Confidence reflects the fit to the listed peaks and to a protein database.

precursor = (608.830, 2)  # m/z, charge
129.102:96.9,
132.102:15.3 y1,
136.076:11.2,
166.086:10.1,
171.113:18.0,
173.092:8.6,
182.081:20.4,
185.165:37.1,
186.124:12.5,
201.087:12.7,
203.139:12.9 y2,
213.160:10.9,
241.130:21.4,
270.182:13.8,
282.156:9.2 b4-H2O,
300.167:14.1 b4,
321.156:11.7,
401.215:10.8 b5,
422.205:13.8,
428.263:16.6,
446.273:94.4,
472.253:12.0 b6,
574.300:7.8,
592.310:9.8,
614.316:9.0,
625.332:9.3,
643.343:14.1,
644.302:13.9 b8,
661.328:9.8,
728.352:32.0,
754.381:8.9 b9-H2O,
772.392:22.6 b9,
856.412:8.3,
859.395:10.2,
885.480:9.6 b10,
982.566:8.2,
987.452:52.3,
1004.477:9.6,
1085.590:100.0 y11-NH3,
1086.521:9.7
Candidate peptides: {"GGKGTAGDKIEAL": "99%"}
Calculated monoisotopic mass: 1215.6459 Da
Intensity explained: 28%
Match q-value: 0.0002
Source protein: Succinate--CoA ligase [ADP/GDP-forming] subunit alpha, mitochondrial (sucl-2, O02642)
Residues: 285-297
Protein's organism: Caenorhabditis elegans
Observed mass: 1215.645 Da
Specificity: one end was not made by the enzyme
Residues the ladder does not order: G1-G4, G7-D8

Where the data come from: The sample comes from Caenorhabditis elegans. Sample conditions: strain: syp-4::ha(ie29); gfp::cosa-1(meIs8); genotype: HA-tagged SYP-4, GFP-tagged COSA-1; material: meiotic nuclei from germline; time: young adult (48 hours after L1); medium: peptone-enriched nematode growth medium with E. coli OP50; treatment: bait: anti-HA antibody (SYP-4::HA); extract: anti-HA immunoprecipitation, in-gel digestion. Proteins were cut into peptides with chymotrypsin.